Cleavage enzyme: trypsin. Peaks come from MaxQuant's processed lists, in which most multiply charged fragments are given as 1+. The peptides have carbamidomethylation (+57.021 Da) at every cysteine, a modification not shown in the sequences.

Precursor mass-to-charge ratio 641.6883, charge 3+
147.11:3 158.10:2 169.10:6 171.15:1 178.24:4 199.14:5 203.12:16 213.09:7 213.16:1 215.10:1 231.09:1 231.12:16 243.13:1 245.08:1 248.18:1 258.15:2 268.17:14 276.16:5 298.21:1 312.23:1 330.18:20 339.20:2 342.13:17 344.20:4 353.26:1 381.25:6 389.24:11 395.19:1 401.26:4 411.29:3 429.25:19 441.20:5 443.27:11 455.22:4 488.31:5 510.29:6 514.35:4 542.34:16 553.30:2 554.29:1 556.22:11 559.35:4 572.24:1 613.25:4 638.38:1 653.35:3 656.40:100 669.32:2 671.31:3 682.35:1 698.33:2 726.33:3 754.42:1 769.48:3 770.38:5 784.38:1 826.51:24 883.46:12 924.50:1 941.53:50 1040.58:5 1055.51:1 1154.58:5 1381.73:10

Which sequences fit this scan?
#1 MVVVLPDEVDGLPAVLEK (0.99)

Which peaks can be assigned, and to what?
147.11,y1
169.10,internal-PA
171.15,internal-VV-CO
199.14,internal-VV
203.12,a2
213.09,internal-PD
213.16,internal-VL
215.10,internal-VD
231.12,b2
243.13,internal-LE
245.08,internal-DE
258.15,y2-H2O
268.17,internal-GLP
276.16,y2
298.21,internal-VVV
312.23,internal-VVL
330.18,b3
339.20,internal-GLPA
342.13,internal-PDE
381.25,internal-LPAV
389.24,y3
401.26,a4
411.29,internal-VVVL
429.25,b4
441.20,internal-PDEV
455.22,internal-LPDE
488.31,y4
510.29,internal-PAVLE
514.35,a5
542.34,b5
556.22,internal-PDEVD
559.35,y5
613.25,internal-PDEVDG
638.38,y6-H2O
656.40,y6
682.35,y13-H2O^2+
754.42,b7
769.48,y7
826.51,y8
883.46,b8
924.50,y9-NH3
941.53,y9
1154.58,b11
1381.73,y13

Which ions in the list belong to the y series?
y1, y2, y3, y4, y5, y6, y7, y8, y9 and y13.